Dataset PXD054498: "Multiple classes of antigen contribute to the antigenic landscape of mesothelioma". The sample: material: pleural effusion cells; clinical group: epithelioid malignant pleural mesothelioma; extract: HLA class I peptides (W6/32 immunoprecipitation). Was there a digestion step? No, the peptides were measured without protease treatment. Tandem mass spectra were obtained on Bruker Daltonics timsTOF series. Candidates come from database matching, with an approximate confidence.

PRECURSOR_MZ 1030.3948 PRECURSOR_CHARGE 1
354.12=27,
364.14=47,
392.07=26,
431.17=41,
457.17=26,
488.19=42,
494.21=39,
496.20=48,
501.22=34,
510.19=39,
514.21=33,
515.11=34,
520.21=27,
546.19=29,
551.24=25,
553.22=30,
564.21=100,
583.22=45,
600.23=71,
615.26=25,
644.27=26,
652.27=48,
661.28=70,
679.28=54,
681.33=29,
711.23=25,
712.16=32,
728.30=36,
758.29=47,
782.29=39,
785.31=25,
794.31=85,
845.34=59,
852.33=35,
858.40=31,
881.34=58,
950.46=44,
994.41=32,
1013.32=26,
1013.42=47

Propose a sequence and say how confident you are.
ETAETFDSM
Match confidence: very high, 99%

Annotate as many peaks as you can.
431.17 -> b4, 514.21 -> b5-H2O, 600.23 -> y5, 661.28 -> b6-H2O, 679.28 -> b6, 782.29 -> y7-H2O, 794.31 -> b7, 881.34 -> b8

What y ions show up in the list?
y5.

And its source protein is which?
Protein SON (SON, P18583), residues 1307 to 1315.

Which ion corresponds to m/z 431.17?
Ion b4 is the peak at m/z 431.17: the first 4 residues (ETAE), charge 1+.